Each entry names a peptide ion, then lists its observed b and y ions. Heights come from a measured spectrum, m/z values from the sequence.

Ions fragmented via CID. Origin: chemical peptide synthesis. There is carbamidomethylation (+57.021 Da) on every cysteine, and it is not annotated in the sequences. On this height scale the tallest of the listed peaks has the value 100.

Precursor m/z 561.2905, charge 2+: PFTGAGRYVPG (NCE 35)
173.092 25 y2
245.128 5 b2
272.160 1 y3
344.182 1 b7 2+
346.176 3 b3
403.198 1 b4
425.714 7 b8 2+
435.224 1 y4
439.230 1 y9 2+
474.235 3 b5
475.248 43 b9 2+
523.775 48 b10 2+
531.256 1 b6
591.325 2 y5
648.346 5 y6
687.357 2 b7
719.383 1 y7
776.405 5 y8
850.421 3 b8
877.453 15 y9
949.489 100 b9
1024.521 1 y10

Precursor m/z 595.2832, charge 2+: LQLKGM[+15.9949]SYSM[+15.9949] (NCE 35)
166.053 1 y1
242.150 100 b2
253.085 82 y2
344.197 1 b6 2+
355.234 39 b3
416.149 24 y3
418.170 9 y7 2+
469.244 5 b8 2+
474.712 7 y8 2+
483.329 14 b4
503.181 62 y4
512.760 51 b9 2+
538.741 66 y9 2+
540.350 15 b5

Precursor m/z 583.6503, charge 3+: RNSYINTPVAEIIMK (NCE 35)
196.122 1 y3 2+
261.127 4 b4 2+
271.151 3 b2
278.153 5 y2
317.669 4 b5 2+
352.704 3 y6 2+
358.183 6 b3
374.690 5 b6 2+
391.237 3 y3
402.238 5 y7 2+
425.214 49 b7 2+
450.765 100 y8 2+
501.289 21 y9 2+
504.321 16 y4
521.247 22 b4
523.275 19 b9 2+
558.310 23 y10 2+
558.793 23 b10 2+
614.852 10 y11 2+
623.315 9 b11 2+
633.364 10 y5
634.331 20 b5
679.857 11 b12 2+
696.384 9 y12 2+
704.401 21 y6
736.399 45 b13 2+
748.374 50 b6
796.921 1 y14 2+
801.919 7 b14 2+
803.470 18 y7
849.421 28 b7
900.522 55 y8
946.474 1 b8
1001.570 4 y9
1045.542 2 b9
1115.613 2 y10
1245.622 1 b11
1358.706 1 b12

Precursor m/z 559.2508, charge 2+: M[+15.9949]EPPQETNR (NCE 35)
175.119 1 y1
260.130 1 y4 2+
277.085 10 b2
289.162 1 y2
324.159 1 y5 2+
374.138 2 b3
390.210 2 y3
421.212 100 y7 2+
471.191 1 b4
485.733 1 y8 2+
519.252 4 y4
599.249 2 b5
647.311 1 y5
728.292 1 b6
744.363 4 y6
829.340 1 b7
841.416 43 y7
943.383 1 b8
970.459 1 y8

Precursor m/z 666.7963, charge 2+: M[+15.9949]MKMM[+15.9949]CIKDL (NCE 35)
247.129 4 y2
279.083 4 b2
343.131 2 b5 2+
375.224 13 y3
398.191 2 y6 2+
407.178 6 b3
423.146 8 b6 2+
463.711 6 y7 2+
479.688 5 b7 2+
488.308 4 y4
527.758 8 y8 2+
538.219 11 b4
543.735 5 b8 2+
601.249 89 b9 2+
648.339 100 y5
685.254 5 b5
795.374 5 y6
845.285 5 b6
926.414 10 y7
958.369 37 b7
1054.509 3 y8
1086.464 1 b8
1185.550 1 y9

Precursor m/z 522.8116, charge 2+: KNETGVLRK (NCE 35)
147.113 1 y1
237.121 1 b4 2+
243.145 3 b2
258.187 1 y4 2+
303.214 1 y2
315.166 1 b6 2+
337.221 1 y6 2+
372.188 1 b3
416.298 1 y3
449.759 6 b8 2+
458.764 100 y8 2+
473.235 3 b4
572.388 4 y5
629.325 1 b6
673.436 7 y6
742.409 2 b7
802.478 8 y7
898.510 4 b8
916.521 15 y8

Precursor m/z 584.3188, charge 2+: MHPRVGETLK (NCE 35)
260.197 1 y2
269.107 46 b2
274.158 1 y5 2+
323.692 1 y6 2+
339.679 1 b6 2+
361.245 8 y3
366.159 1 b3
404.200 1 b7 2+
450.269 9 y8 2+
454.724 4 b8 2+
511.266 8 b9 2+
518.799 13 y9 2+
522.261 2 b4
547.309 3 y5
621.329 1 b5
646.377 2 y6
678.350 1 b6
802.478 1 y7
807.393 13 b7
899.531 100 y8
908.441 5 b8
1021.525 14 b9
1036.590 1 y9

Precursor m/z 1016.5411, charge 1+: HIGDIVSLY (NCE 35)
295.165 1 y2
308.172 1 b3
382.197 1 y3
423.199 12 b4
481.266 1 y4
536.283 16 b5
594.350 1 y5
635.351 38 b6
709.377 1 y6
722.383 25 b7
766.398 1 y7
835.467 100 b8
879.482 2 y8

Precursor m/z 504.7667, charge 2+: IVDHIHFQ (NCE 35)
147.076 16 y1
213.160 9 b2
233.126 2 b4 2+
294.145 11 y2
328.187 5 b3
341.177 1 y5 2+
358.198 7 b6 2+
398.690 8 y6 2+
431.204 34 y3
431.732 100 b7 2+
448.225 33 y7 2+
544.288 14 y4
578.330 11 b5
681.347 9 y5
715.389 35 b6
796.374 44 y6
862.457 46 b7
895.442 4 y7

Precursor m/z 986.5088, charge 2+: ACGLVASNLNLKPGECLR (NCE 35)
288.203 1 y2
289.096 1 b3
402.181 2 b4
448.234 5 y3
501.249 5 b5
572.286 2 b6
577.276 1 y4
600.332 1 y10 2+
621.337 1 b12 2+
634.298 2 y5
657.353 1 y11 2+
659.318 1 b7
698.374 1 b14 2+
700.869 3 y12 2+
731.350 100 y6
736.388 4 y13 2+
773.361 2 b8
785.922 4 y14 2+
842.464 4 y15 2+
859.445 22 y7
870.975 5 y16 2+
886.445 6 b9
899.453 1 b17 2+
950.990 2 y17 2+
972.530 7 y8
1000.488 2 b10
1086.572 14 y9
1113.572 13 b11
1199.656 7 y10
1241.667 9 b12
1313.699 7 y11
1338.720 1 b13
1395.741 1 b14
1400.731 11 y12
1471.769 14 y13
1524.784 1 b15
1570.837 4 y14
1684.815 1 b16
1740.943 1 y16
1797.899 2 b17

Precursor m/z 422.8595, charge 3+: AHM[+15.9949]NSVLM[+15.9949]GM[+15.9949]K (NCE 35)
147.113 2 y1
176.088 1 y3 2+
209.103 1 b2
249.606 2 y4 2+
279.110 14 b5 2+
294.148 3 y2
306.148 65 y5 2+
328.645 42 b6 2+
351.170 13 y3
355.682 5 y6 2+
356.139 3 b3
385.187 20 b7 2+
399.198 7 y7 2+
456.220 1 y8 2+
458.704 8 b8 2+
470.182 2 b4
487.215 3 b9 2+
498.205 38 y4
529.738 1 y9 2+
557.214 10 b5
560.733 6 b10 2+
598.267 2 y10 2+
611.289 100 y5
656.282 15 b6
710.358 5 y6
769.366 1 b7
797.390 1 y7
916.402 1 b8
973.423 1 b9